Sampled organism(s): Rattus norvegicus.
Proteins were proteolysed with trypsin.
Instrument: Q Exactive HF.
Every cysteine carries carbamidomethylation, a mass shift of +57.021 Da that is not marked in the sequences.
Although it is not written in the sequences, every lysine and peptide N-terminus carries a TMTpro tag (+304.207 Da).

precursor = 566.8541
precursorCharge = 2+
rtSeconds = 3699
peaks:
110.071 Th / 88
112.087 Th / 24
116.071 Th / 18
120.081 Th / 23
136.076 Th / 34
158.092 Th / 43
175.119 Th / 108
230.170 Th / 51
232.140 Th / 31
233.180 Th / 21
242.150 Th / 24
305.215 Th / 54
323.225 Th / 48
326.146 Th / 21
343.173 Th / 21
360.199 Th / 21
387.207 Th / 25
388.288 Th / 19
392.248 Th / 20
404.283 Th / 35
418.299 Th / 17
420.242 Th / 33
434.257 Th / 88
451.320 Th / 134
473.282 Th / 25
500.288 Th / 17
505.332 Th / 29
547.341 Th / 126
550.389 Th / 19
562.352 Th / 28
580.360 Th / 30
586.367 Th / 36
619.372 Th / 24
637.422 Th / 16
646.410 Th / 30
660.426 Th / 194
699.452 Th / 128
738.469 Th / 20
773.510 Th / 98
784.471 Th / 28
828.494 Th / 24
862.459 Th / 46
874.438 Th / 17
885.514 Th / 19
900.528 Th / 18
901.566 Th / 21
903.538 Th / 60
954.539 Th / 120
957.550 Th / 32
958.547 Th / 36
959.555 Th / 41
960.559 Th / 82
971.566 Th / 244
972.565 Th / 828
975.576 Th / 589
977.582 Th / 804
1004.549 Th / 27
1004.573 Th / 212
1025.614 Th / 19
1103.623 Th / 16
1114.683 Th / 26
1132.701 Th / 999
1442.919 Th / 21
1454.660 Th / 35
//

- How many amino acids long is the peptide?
  7 residues.

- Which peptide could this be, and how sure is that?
  * EILLQGR	0.99

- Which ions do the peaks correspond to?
  Imm-R-NH3 = 112.09 | y1-NH3 = 158.09 | y1 = 175.12 | y2 = 232.14 | cleaved tag = 305.22 | y3-NH3 = 343.17 | y3 = 360.20 | b1 = 434.26 | y4 = 473.28 | b2 = 547.34 | y5 = 586.37 | b3 = 660.43 | y6 = 699.45 | b4 = 773.51 | b5 = 901.57 | p = 1132.70

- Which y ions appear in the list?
  y1, y2, y3, y4, y5 and y6.

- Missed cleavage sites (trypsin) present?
  None.

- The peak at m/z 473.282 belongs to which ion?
  m/z 473.282 corresponds to y4, i.e. the last 4 residues (LQGR), charge 1+.

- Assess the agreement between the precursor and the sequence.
  Theoretical m/z = 566.8541, thus error = 0.0 ppm.